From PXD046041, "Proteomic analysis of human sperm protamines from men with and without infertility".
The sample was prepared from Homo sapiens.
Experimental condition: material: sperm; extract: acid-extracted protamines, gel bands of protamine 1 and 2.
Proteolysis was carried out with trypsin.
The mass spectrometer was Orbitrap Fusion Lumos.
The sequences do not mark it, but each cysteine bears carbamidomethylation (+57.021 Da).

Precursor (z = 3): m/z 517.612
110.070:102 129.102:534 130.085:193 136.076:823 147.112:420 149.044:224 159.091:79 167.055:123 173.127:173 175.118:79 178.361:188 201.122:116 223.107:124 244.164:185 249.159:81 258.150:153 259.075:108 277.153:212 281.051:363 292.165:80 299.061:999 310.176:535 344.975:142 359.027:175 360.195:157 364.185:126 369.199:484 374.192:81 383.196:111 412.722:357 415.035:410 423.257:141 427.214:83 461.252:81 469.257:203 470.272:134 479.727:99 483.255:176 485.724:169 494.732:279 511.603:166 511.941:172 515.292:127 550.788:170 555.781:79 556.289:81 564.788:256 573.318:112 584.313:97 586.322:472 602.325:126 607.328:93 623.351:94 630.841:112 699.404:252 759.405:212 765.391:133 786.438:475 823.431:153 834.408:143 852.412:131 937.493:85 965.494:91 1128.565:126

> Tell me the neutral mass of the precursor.
The m/z less the proton mass (1.00728), all multiplied by 3, is 1549.814 Da.

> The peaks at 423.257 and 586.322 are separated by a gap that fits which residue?
With a residue mass of 163.063, tyrosine (Y) matches the gap of 163.065.

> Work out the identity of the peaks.
129.102 y1-H2O, 130.085 y1-NH3, 136.076 Y immonium, 147.112 y1, 173.127 int. SI-CO, 201.122 int. SI, 249.159 int. IY-CO, 258.150 b4^2+, 277.153 int. IY, 292.165 y2-H2O, 310.176 y2, 364.185 int. YSI, 374.192 b6-H2O^2+, 383.196 b6^2+, 423.257 y3, 483.255 b8^2+, 511.603 precursor-H2O^3+, 511.941 precursor-NH3^3+, 515.292 b4, 555.781 b9-H2O^2+, 564.788 b9^2+, 584.313 b5-H2O, 586.322 y4, 602.325 b5, 699.404 y5, 765.391 b6, 786.438 y6, 834.408 b7-H2O, 852.412 b7, 965.494 b8, 1128.565 b9

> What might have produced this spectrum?
TRKESYSIYIYK, probability 0.99